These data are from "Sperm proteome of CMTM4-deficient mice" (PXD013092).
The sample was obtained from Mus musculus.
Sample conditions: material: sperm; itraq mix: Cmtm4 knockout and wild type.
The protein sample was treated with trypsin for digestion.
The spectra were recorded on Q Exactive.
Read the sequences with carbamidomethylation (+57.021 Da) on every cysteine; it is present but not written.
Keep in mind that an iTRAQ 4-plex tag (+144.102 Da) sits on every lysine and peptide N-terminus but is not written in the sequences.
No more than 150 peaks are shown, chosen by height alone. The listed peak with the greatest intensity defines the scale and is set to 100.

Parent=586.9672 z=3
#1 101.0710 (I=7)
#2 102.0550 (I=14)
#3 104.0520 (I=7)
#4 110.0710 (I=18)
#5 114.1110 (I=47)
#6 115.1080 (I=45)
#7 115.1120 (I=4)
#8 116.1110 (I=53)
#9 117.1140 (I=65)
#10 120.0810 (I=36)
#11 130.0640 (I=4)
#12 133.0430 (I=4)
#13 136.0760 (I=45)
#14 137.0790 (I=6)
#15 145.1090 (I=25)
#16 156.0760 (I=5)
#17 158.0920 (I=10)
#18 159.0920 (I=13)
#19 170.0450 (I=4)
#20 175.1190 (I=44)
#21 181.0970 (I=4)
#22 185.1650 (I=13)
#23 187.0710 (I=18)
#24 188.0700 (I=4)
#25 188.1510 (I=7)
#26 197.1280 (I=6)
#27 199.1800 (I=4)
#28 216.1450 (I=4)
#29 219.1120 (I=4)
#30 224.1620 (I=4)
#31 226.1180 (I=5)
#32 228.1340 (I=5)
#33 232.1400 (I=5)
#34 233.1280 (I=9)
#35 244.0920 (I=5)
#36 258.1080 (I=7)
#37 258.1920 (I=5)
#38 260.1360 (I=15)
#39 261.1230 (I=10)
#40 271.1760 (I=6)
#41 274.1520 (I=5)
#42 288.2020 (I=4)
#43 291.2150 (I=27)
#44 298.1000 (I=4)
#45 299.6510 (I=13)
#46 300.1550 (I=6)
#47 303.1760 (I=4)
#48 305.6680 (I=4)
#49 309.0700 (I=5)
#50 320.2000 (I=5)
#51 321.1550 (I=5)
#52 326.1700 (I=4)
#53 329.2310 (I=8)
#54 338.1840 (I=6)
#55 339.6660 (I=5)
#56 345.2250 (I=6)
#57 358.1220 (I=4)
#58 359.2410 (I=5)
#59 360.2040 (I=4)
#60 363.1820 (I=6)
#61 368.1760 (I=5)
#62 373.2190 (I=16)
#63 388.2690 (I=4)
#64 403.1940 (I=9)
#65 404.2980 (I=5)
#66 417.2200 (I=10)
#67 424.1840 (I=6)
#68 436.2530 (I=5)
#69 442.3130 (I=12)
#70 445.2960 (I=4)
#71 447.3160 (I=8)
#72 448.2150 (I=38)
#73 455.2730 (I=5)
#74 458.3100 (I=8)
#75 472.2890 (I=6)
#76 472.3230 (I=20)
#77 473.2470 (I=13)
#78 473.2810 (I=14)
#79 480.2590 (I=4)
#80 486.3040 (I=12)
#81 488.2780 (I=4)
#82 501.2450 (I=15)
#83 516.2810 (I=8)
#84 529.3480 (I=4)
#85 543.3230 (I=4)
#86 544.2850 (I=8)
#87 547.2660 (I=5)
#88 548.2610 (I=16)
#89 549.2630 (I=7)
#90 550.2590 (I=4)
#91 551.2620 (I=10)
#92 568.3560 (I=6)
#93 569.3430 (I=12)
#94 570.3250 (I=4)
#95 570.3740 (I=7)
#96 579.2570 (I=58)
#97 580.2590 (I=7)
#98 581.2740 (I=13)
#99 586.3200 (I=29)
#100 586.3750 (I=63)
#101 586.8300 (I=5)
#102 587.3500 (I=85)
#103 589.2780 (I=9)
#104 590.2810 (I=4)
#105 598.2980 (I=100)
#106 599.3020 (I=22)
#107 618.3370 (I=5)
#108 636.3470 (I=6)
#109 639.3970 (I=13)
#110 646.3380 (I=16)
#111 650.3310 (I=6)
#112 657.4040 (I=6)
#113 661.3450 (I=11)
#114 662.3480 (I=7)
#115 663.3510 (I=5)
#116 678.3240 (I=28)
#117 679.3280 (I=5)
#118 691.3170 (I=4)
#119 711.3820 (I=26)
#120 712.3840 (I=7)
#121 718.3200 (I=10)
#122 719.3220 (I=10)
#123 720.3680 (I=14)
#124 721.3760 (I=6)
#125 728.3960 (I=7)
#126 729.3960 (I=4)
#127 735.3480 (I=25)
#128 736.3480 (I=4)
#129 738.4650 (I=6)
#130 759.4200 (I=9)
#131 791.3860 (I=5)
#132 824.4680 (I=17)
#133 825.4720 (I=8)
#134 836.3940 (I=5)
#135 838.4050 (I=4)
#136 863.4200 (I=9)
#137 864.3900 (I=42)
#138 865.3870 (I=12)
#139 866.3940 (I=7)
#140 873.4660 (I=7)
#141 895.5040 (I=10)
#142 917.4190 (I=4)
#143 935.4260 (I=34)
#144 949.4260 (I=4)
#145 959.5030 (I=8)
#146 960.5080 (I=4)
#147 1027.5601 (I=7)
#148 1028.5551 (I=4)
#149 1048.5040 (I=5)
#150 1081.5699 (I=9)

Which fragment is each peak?
immonium E (102.06); immonium M (104.05); reporter ion (114.11); reporter ion (115.11); reporter ion (115.11); reporter ion (116.11); reporter ion (117.11); immonium Y (136.08); immonium Y 13C (137.08); whole tag (145.11); y1-NH3 (158.09); y1 (175.12); internal GE (187.07); b1 (232.14); internal PY-CO (233.13); internal GEA (258.11); internal PY (261.12); y4 2+ (299.65); y4 2+ 13C (300.16); y2-NH3 (321.16); y2 (338.18); internal PYY (424.18); b3 (448.22); y3 (501.25); a4 (551.26); b4 (579.26); b4 13C (580.26); y4-NH3 (581.27); y4 (598.30); y4 13C (599.30); a5 (650.33); b5 (678.32); b5 13C (679.33); y5 (711.38); y5 13C (712.38); b6 (735.35); b6 13C (736.35); y6 (824.47); y6 13C (825.47); a7 (836.39); b7 (864.39); b7 13C (865.39); b7 13C2 (866.39); y7 (895.50); b8-H2O (917.42); b8 (935.43); b9 (1048.50); y9 (1081.57)

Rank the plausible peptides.
1) SSEMVGEALLPYYR - 99%